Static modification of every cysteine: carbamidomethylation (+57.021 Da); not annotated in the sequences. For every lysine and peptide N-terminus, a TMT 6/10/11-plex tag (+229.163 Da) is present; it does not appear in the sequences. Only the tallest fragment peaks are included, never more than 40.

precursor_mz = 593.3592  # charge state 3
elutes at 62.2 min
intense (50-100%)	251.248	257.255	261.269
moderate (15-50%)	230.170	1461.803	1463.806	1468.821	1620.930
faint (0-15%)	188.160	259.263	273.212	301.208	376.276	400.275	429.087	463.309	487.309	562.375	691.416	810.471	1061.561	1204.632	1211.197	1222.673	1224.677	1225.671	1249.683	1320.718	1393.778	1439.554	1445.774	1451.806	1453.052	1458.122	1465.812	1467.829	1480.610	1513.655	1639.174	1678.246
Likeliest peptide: AVSENKEVSK, probable, 90%
Monoisotopic mass: 1777.0554 Da
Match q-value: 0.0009
Order taken from the database: E4-K6
Marked peaks:
- 376.28: y1
- 463.31: y2
- 562.38: y3
- 691.42: y4
- 301.21: b1
- 400.28: b2
- 487.31: b3
- 273.21: a1
- 230.17: whole tag

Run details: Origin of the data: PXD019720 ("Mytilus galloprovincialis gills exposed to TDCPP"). Material from Mytilus galloprovincialis was analysed. Experimental condition: run type: fraction series; material: gills; mixed conditions: control, solvent control (acetone) and TDCPP 10 µg/L at 7 and 28 days; extract: high pH reversed-phase peptide fraction; fraction: fraction 5. Protein digestion was performed with trypsin. The mass spectrometer was LTQ Orbitrap Elite.